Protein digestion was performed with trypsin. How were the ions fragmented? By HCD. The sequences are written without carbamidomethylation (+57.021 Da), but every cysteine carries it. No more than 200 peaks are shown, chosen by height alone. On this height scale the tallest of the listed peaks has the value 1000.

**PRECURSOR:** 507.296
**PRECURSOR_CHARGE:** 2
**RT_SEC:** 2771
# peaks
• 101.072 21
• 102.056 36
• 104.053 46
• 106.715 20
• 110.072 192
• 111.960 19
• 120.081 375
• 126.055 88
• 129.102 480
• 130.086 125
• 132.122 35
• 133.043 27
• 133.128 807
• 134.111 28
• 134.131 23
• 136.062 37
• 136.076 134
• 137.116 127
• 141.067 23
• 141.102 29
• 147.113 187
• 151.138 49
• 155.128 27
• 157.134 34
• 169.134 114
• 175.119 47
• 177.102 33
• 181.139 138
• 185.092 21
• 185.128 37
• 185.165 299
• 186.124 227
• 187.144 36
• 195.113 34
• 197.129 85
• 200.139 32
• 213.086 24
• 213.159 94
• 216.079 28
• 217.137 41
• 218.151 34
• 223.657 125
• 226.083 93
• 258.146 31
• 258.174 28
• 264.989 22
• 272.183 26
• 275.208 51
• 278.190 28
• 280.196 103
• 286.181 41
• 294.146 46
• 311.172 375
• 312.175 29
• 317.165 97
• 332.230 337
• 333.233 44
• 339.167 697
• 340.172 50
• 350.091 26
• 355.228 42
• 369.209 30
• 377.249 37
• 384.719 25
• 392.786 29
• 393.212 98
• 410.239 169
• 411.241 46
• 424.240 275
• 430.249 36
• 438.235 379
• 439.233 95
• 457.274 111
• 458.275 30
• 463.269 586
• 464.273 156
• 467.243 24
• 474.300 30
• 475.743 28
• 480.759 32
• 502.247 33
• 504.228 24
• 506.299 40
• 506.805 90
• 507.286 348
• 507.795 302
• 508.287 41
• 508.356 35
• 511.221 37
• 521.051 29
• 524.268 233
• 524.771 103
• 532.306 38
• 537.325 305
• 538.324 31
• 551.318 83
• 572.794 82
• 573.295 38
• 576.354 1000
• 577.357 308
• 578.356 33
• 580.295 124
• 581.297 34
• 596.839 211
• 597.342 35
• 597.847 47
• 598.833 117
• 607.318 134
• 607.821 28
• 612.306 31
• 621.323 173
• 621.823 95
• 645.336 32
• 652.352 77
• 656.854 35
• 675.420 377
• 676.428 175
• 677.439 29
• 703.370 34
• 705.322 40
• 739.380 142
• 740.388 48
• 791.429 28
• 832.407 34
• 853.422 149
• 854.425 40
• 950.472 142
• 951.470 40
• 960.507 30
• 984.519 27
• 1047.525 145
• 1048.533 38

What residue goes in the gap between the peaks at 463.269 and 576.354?
Gap 113.085: leucine or isoleucine (L/I), residue mass 113.084.

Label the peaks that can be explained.
m/z 576.354: y5
m/z 339.167: b3
m/z 463.269: y4
m/z 129.102: y1-18
m/z 438.235: b4
m/z 675.420: y6
m/z 311.172: a3
m/z 332.230: y3
m/z 577.357: y5 13C
m/z 147.113: y1
m/z 676.428: y6 13C
m/z 410.239: a4
m/z 464.273: y4 13C
m/z 739.380: b7
m/z 130.086: y1-17
m/z 317.165: int. MGK
m/z 226.083: b2
m/z 551.318: b5
m/z 275.208: y2
m/z 340.172: b3 13C
m/z 740.388: b7 13C
m/z 104.053: immonium M
m/z 411.241: a4 13C
m/z 333.233: y3 13C
m/z 430.249: int. IMGK
m/z 578.356: y5 13C2
m/z 312.175: a3 13C
m/z 101.072: immonium Q

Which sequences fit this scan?
(-17.03)-QNLVIMGKK
Assignment confidence: firm, 99%
Also possible: nothing close

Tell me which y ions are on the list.
y1, y2, y3, y4, y5 and y6.

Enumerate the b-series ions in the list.
b2, b3, b4, b5 and b7.